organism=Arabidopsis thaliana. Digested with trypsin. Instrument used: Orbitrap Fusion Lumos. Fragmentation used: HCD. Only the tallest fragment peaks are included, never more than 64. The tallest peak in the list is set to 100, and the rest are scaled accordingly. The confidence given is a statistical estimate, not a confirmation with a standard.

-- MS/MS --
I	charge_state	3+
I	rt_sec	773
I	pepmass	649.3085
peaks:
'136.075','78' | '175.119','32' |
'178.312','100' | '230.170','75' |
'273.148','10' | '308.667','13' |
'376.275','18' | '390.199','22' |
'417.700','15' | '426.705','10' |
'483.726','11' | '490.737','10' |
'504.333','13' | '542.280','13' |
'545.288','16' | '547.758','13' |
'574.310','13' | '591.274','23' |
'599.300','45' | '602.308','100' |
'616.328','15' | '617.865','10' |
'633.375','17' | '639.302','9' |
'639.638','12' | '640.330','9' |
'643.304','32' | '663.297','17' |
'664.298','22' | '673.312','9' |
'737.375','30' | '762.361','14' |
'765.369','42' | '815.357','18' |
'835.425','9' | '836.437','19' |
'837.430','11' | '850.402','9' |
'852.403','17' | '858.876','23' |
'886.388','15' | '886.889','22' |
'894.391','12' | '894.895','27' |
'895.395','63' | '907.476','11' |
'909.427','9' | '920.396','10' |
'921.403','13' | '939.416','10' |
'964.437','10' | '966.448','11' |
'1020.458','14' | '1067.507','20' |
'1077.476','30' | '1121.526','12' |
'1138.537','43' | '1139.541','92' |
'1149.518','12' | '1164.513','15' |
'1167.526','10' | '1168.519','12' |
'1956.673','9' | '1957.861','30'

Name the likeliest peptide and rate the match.
[TMT6plex]-SGGGGGYSGGGGSYGGGGGRR
Match confidence: confident

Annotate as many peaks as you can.
136.075: imm(Y), 175.119: y(1), 230.170: whole tag, 308.667: y(7)++, 390.199: y(8)++, 490.737: y(11)++, 542.280: y(6)-NH3, 545.288: b(5), 547.758: y(13)++, 574.310: a(6), 591.274: y(14)++, 599.300: y(7)-NH3, 602.308: b(6), 616.328: y(7), 643.304: precursor-H2O+++, 664.298: y(15)-NH3++, 737.375: a(7), 762.361: y(8)-NH3, 765.369: b(7), 815.357: y(20)++, 852.403: b(8), 909.427: b(9), 966.448: b(10), 1020.458: y(12)-NH3, 1077.476: y(13)-NH3, 1149.518: b(13)-H2O, 1164.513: y(14)-NH3, 1167.526: b(13)

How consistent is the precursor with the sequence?
Theory gives m/z 649.3069; the error is then +2.4 ppm.

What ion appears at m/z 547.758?
What appears at m/z 547.758 is y(13)++, namely the last 13 residues (GGGGSYGGGGGRR), charge 2+.